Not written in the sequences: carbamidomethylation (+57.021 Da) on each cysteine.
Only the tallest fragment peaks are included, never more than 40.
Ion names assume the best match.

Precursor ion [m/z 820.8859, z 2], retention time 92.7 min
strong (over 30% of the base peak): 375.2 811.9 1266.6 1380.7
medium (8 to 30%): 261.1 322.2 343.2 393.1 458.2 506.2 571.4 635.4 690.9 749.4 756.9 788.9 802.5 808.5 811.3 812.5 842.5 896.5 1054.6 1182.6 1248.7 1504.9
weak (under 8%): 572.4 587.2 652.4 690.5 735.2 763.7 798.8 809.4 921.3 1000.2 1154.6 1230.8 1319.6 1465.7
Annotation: {"322.2": "y2+", "393.1": "y3+", "506.2": "y4+", "635.4": "y5+", "749.4": "y6+", "896.5": "y7+", "1054.6": "y9+", "1266.6": "y11+", "1380.7": "y12+", "690.9": "y12++", "261.1": "b2+", "587.2": "b5+", "1248.7": "b11+", "1319.6": "b12+", "375.2": "b3+ or y3-H2O+", "811.9": "p-H2O++"}
Plausible peptides:
1. M(+15.99)INPDGTFNELAFR (firm)
Mods: oxidation on M1
Molecular formula: C72H109N19O23S
Theoretical neutral mass: 1639.7664 Da
Precursor error: -5.6 ppm
Share of listed intensity explained: 60%
Bond coverage: 9 of 13
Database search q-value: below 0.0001
Species: Prymnesium parvum
Stretches of unproven order: M1-I2, P4-D5, G6-T7, F13-R14

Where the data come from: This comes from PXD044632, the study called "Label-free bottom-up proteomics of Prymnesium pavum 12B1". Organism: Prymnesium parvum. Sample details: strain: 12B1; material: lyophilized cell pellet; extract: tryptic peptides (urea/SDS lysate). Cleaved with trypsin. For these measurements the instrument was Orbitrap Fusion and fragmentation was done by CID. Fragment tolerance: 0.5 m/z.